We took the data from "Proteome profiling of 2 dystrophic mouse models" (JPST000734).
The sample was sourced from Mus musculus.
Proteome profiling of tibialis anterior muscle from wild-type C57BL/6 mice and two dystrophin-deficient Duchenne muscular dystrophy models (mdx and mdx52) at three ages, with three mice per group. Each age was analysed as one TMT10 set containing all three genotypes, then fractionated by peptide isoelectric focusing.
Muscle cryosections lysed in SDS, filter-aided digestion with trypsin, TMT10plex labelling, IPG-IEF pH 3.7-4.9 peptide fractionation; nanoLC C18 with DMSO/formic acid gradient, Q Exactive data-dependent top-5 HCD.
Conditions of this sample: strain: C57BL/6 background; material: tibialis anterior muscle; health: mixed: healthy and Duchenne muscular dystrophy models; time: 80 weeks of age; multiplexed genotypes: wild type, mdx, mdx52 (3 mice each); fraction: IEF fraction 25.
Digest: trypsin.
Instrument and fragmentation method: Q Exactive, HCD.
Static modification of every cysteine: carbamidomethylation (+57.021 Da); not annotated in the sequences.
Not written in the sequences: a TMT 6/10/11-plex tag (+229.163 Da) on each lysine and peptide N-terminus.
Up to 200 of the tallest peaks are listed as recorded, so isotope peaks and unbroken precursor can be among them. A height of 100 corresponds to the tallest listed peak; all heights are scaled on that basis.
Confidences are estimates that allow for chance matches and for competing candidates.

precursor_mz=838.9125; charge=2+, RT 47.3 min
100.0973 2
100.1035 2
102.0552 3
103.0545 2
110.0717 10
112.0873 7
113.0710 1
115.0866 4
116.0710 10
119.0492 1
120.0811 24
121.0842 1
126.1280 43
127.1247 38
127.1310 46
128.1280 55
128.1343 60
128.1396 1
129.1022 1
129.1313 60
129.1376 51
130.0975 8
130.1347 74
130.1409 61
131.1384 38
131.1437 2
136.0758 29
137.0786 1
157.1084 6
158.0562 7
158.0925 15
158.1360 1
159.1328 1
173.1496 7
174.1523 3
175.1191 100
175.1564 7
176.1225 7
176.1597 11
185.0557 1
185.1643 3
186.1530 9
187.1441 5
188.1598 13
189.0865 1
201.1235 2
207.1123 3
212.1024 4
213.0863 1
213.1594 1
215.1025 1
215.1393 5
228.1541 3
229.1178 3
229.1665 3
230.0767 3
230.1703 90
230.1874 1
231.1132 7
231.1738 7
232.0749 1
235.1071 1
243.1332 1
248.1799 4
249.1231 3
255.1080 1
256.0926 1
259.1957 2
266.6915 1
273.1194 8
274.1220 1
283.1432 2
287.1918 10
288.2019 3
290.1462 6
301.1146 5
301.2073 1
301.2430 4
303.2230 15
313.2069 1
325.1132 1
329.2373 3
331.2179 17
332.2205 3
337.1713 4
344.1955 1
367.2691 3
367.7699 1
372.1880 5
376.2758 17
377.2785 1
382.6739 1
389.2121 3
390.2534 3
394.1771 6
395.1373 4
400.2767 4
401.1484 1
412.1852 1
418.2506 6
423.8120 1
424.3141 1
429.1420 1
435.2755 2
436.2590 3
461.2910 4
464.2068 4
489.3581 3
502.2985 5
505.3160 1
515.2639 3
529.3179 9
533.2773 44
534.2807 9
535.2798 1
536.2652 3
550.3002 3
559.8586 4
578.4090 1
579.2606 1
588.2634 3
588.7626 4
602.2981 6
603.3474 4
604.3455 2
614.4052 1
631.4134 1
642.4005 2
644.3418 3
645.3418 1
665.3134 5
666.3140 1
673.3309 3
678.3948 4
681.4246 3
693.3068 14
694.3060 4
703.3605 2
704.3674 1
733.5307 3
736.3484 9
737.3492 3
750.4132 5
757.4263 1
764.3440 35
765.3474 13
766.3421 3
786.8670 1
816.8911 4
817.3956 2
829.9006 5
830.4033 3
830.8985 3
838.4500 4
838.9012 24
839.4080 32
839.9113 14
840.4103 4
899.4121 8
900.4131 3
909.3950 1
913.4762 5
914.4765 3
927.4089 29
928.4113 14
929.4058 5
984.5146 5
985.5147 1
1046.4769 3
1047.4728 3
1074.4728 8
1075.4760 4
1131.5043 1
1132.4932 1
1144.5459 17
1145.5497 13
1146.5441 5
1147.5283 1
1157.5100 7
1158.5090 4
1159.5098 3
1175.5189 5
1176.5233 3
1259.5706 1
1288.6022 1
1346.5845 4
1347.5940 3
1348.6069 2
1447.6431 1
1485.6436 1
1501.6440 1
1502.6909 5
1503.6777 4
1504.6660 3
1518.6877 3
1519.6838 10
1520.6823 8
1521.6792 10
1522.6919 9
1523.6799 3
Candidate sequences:
1. TSDCAYFTLVDR (0.99)
Precursor mass error: +1.5 ppm; Share of listed intensity explained: 74%; Bond coverage: 11 of 11; Protein match: Sphingomyelin phosphodiesterase 4 (Smpd4, Q6ZPR5); Location: 179-190; Protein's organism: Mus musculus; Neutral mass: 1675.810 Da
Labelled peaks: 112.0873 immonium R-NH3; 120.0811 immonium F; 121.0842 immonium F isotope; 126.1280 tag reporter; 127.1247 tag reporter; 127.1310 tag reporter; 128.1280 tag reporter; 128.1343 tag reporter; 128.1396 tag reporter; 129.1313 tag reporter; 129.1376 tag reporter; 130.1347 tag reporter; 130.1409 tag reporter; 131.1384 tag reporter; 131.1437 tag reporter; 136.0758 immonium Y; 137.0786 immonium Y isotope; 157.1084 y1-H2O; 158.0925 y1-NH3; 175.1191 y1; 176.1225 y1 isotope; 185.1643 int. LV-CO; 187.1441 int. TL-CO; 207.1123 int. AY-CO; 213.1594 int. LV; 215.1025 int. VD; 215.1393 int. TL; 230.1703 tag ion; 231.1132 int. FT-H2O; 231.1738 tag ion isotope; 232.0749 int. CA; 235.1071 int. AY; 249.1231 int. FT; 273.1194 y2-NH3; 274.1220 y2-NH3 isotope; 290.1462 y2; 303.2230 a1; 331.2179 b1; 332.2205 b1 isotope; 372.1880 y3-NH3; 389.2121 y3; 390.2534 a2; 394.1771 int. YFT-H2O; 395.1373 int. CAY; 412.1852 int. YFT; 418.2506 b2; 502.2985 y4; 515.2639 b3-H2O; 533.2773 b3; 534.2807 b3 isotope; 535.2798 b3 2nd isotope; 603.3474 y5; 604.3455 y5 isotope; 665.3134 a4; 666.3140 a4 isotope; 693.3068 b4; 694.3060 b4 isotope; 736.3484 a5; 737.3492 a5 isotope; 750.4132 y6; 764.3440 b5; 765.3474 b5 isotope; 829.9006 parent-H2O(2+); 830.4033 parent-H2O(2+) isotope; 830.8985 parent-H2O(2+) 2nd isotope; 899.4121 a6; 900.4131 a6 isotope; 909.3950 b6-H2O; 913.4762 y7; 914.4765 y7 isotope; 927.4089 b6; 928.4113 b6 isotope; 984.5146 y8; 985.5147 y8 isotope; 1046.4769 a7; 1047.4728 a7 isotope; 1074.4728 b7; 1075.4760 b7 isotope; 1144.5459 y9; 1145.5497 y9 isotope; 1146.5441 y9 2nd isotope; 1147.5283 a8; 1157.5100 b8-H2O; 1158.5090 b8-H2O isotope; 1159.5098 b8-H2O 2nd isotope; 1175.5189 b8; 1176.5233 b8 isotope; 1259.5706 y10; 1288.6022 b9; 1502.6909 b11